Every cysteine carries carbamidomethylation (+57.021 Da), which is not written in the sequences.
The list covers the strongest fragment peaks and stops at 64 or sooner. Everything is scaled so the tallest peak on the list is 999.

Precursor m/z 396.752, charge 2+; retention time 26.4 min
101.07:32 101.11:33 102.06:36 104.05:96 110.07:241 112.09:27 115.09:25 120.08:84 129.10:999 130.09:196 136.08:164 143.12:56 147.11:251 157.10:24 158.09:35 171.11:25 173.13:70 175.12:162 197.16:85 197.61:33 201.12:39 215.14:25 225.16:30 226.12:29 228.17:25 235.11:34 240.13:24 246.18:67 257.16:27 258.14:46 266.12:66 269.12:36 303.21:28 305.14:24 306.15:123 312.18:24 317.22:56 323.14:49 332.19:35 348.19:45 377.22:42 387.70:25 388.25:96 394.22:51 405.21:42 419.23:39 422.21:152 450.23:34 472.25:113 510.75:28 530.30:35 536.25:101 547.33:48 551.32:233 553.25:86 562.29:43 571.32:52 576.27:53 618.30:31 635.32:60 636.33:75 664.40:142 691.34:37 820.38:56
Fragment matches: y1 147.11, y2 246.18, y3 317.22, y5 551.32, y6 664.40, b5 547.33, y1-H2O 129.10, y1-NH3 130.09, y2-H2O 228.17, b2-NH3 225.16, b5-NH3 530.30, a1 101.11, internal-YAA 306.15, internal-IYA 348.19, internal-YAAV 405.21, internal-IYAA 419.23, imm(Y) 136.08
Assignment: KIYAAVK
Estimated confidence: 0.99
Monoisotopic mass: 791.4905 Da
Explained intensity: 49%
Bond coverage: 5 of 6
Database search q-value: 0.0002
Protein: Transmembrane 9 superfamily member 4 (Tm9sf4, Q8BH24)
Location: 635-641
Neutral mass: 791.489 Da
Probable co-eluting peptide: VASLEESKGDR, charge 3, m/z 397.54; its peaks: b2 171.11, y1 175.12, b3 258.14, y5 562.29, y6 691.34, y7 820.38

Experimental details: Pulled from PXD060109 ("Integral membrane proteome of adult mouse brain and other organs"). Species of origin: Mus musculus. Sample details: genotype: wild type; material: intestine; extract: integral membrane fraction (carbonate-extracted); time: adult. Cleavage enzyme: trypsin.